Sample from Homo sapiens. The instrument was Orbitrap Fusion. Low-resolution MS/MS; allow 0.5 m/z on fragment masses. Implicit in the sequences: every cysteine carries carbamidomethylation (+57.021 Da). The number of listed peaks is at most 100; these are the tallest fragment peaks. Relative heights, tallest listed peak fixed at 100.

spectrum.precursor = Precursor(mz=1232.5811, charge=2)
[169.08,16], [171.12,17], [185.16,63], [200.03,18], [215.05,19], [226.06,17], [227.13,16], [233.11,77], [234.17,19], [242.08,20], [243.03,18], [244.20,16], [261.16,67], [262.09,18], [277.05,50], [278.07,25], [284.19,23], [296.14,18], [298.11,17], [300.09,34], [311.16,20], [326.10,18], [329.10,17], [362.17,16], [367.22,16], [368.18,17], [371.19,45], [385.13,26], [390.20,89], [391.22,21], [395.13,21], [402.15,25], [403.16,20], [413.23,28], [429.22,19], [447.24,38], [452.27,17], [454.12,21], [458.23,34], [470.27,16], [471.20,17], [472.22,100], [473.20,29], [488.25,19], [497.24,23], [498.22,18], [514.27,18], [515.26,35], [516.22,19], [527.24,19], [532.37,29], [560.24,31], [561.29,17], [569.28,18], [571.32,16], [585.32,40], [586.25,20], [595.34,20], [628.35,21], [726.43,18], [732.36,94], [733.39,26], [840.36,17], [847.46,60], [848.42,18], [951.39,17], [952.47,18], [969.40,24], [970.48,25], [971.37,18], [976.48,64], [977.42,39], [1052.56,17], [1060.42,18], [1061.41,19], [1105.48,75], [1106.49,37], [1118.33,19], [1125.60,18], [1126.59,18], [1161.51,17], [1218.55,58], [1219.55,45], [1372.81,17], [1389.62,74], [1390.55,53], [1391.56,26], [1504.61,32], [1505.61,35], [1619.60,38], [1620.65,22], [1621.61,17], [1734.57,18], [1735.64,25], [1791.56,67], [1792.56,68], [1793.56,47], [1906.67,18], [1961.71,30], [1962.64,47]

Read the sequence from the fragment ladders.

Converting the precursor at m/z 1232.5811 (2+) to neutral mass gives 2463.148 Da.

The y ions, taken from the C-terminus, build up from water plus a proton (19.018):
y ion 185.16: +166.14 = a gap, left open
y ion 371.19: +186.03 = W
y ion 472.22: +101.03 = T
y ion 585.32: +113.10 = L/I
y ion 732.36: +147.04 = F
y ion 847.46: +115.10 = D
y ion 976.48: +129.02 = E
y ion 1105.48: +129.00 = E
y ion 1218.55: +113.07 = L/I
y ion 1389.62: +171.07 = a gap (could be G + N, in either order)
y ion 1504.61: +114.99 = D
y ion 1619.60: +114.99 = D
y ion 1734.57: +114.97 = D
y ion 1791.56: +56.99 = G
y ion 1961.71: +170.15 = a gap (could be A + V, or G + L/I, in either order)
From the final y ion to the whole peptide (MH+): 502.44 = a gap, left open

Here is the b series, read from the N-terminus and starting from a proton (1.007):
b2 261.16: +260.15 = a gap (could be E + M, or F + L/I, or L/I + M(+15.99), or P + Y, in either order)
b3 390.20: +129.04 = E
b5 560.24: +170.04 = a gap (could be A + V, or G + L/I, in either order)

Given the precursor mass, the b ion at 390.20 and the y ion at 1961.71 break bonds that are 113.25 apart: L/I
Given the precursor mass, the b ion at 560.24 and the y ion at 1961.71 break bonds that are 56.79 apart: G
Given the precursor mass, the b ion at 560.24 and the y ion at 1791.56 break bonds that are 113.36 apart: L/I

Partial sequence: [260.15]ELGLGDDD[171.07]LEEDFLTW[166.14]. Each L may be isoleucine.

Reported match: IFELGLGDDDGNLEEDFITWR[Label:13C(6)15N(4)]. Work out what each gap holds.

260.15 Da is IF, whose residues add up to 260.152.
171.07 Da is GN, whose residues add up to 171.064.
166.14 Da is R[Label:13C(6)15N(4)], whose residues add up to 166.109.
Its calculated mass is 2463.147 Da, and the precursor gives 2463.148.

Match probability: 99%
Matched peaks: y1 at 185.16, a2 at 233.11, b2 at 261.16, a3 at 362.17, y2 at 371.19, b3 at 390.20, b3 isotope at 391.22, y3-H2O at 454.12, y3 at 472.22, y3 isotope at 473.20, a5 at 532.37, b5 at 560.24, y4 at 585.32, y4 isotope at 586.25, y5 at 732.36, y5 isotope at 733.39, y6 at 847.46, y6 isotope at 848.42, y7 at 976.48, y7 isotope at 977.42, y8 at 1105.48, y8 isotope at 1106.49, y9 at 1218.55, y9 isotope at 1219.55, y11 at 1389.62, y11 isotope at 1390.55, y12 at 1504.61, y12 isotope at 1505.61, y13 at 1619.60, y13 isotope at 1620.65, y14 at 1734.57, y15 at 1791.56, y15 isotope at 1792.56, y17 at 1961.71